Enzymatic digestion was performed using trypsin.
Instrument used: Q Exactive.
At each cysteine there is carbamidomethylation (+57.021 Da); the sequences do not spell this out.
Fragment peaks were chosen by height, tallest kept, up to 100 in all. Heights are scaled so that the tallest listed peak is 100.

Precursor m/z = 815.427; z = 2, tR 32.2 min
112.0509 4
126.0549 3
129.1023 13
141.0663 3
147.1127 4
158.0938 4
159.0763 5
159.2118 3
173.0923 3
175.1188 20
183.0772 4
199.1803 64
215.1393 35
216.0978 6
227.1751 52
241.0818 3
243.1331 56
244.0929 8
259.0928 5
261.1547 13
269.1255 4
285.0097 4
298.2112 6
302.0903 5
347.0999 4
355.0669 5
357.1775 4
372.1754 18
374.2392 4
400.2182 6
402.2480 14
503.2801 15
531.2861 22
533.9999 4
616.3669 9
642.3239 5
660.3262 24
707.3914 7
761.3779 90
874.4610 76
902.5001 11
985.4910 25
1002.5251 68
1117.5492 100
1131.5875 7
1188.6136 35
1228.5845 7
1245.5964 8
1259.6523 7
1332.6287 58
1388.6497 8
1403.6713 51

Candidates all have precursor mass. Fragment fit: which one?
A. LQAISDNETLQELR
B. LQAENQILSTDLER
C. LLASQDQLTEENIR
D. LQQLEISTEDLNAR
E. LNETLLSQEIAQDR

It is C, LLASQDQLTEENIR. The number of matched b and y ions is 3 for A, 2 for B, 14 for C, 1 for D and 2 for E.

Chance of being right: 99%
Identified fragments:
y1 +R 175.1188
y3 +NI 402.2480
y4 +E 531.2861
y5 +E 660.3262
y6 +T 761.3779
y7 +L 874.4610
y8 +Q 1002.5251
y9 +D 1117.5492
y10 +Q 1245.5964
y11 +S 1332.6287
y12 +A 1403.6713
b2 +LL 227.1751
b3 +A 298.2112
b11 1228.5845
y1-NH3 158.0938
y5-H2O 642.3239
y8-NH3 985.4910
a2 199.1803
internal AS-H2O 141.0663
internal AS 159.0763
internal LT 215.1393
internal SQ 216.0978
internal EE-H2O 241.0818
internal QD 244.0929
internal EE 259.0928
internal DQL 357.1775
internal LASQ 400.2182